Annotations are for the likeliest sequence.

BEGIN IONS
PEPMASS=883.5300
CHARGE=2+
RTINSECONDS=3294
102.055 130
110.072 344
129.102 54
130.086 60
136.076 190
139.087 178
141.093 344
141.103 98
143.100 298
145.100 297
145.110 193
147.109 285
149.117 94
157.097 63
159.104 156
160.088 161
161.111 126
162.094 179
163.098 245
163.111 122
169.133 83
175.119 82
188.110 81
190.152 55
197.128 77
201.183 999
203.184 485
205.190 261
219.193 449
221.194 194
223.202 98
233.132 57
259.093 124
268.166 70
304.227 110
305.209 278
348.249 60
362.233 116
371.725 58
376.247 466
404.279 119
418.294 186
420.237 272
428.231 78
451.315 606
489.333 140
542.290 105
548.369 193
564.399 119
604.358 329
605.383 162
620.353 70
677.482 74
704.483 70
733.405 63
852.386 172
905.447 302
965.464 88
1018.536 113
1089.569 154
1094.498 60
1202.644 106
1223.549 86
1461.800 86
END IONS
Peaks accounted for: 451.315 y1 +K[iTRAQ8plex]; 564.399 y2 +L; 677.482 y3 +L; 376.247 b1 +[iTRAQ8plex]-A; 489.333 b2 +L; 604.358 b3 +D; 733.405 b4 +E; 905.447 b6 +GD; 1018.536 b7 +I; 1089.569 b8 +A; 1202.644 b9 +L; 348.249 a1; 102.055 Imm-E; 305.209 intact tag
Best hit: [iTRAQ8plex]-ALDEGDIALLK[iTRAQ8plex]
Est. probability: 0.99
Other possibilities: none found
Calculated mass: 1765.0447 Da | Error: +0.4 ppm | Matched intensity: 25% | Bonds covered: 9 of 10 | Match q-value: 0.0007 | Species: Homo sapiens

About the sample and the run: This sample is of Homo sapiens origin. Conditions of this sample: material: uterosacral ligament connective tissue. Proteolysis was carried out with trypsin. Source instrument: Q Exactive.